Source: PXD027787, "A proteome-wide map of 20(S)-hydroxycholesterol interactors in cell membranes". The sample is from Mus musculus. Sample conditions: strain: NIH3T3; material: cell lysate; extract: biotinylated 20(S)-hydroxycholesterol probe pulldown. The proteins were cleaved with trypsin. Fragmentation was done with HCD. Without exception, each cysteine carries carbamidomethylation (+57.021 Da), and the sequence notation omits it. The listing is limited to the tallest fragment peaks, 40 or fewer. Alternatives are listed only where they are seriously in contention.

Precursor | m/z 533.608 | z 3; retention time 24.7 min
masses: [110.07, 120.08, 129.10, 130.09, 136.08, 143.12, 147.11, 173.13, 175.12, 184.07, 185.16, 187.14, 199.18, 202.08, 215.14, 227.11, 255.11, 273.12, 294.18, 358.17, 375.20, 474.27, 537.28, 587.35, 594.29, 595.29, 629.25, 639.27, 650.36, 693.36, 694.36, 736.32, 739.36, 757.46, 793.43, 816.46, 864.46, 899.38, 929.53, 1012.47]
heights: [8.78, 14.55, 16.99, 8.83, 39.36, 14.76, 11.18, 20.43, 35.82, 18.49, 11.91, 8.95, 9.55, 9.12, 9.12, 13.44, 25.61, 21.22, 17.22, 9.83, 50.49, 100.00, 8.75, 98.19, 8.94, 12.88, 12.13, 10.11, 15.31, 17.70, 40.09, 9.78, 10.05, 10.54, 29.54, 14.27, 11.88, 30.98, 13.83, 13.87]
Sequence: YPHCAVNGLLVAER (near certain, 99%)
Mods: only the fixed ones
Chemical formula: C70H111N21O20S
Monoisotopic mass: 1597.8035 Da
Cleavages seen: 7 of 13
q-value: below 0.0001
Residues the ladder does not order: Y1-A5, V6-N7, A12-E13
Explained peaks: 110.07 = imm. H, 136.08 = imm. Y, 175.12 = y1, 294.18 = y5^2+, 358.17 = y3-NH3, 375.20 = y3, 474.27 = y4, 587.35 = y5, 629.25 = b5, 757.46 = y7, 899.38 = b8, 1012.47 = b9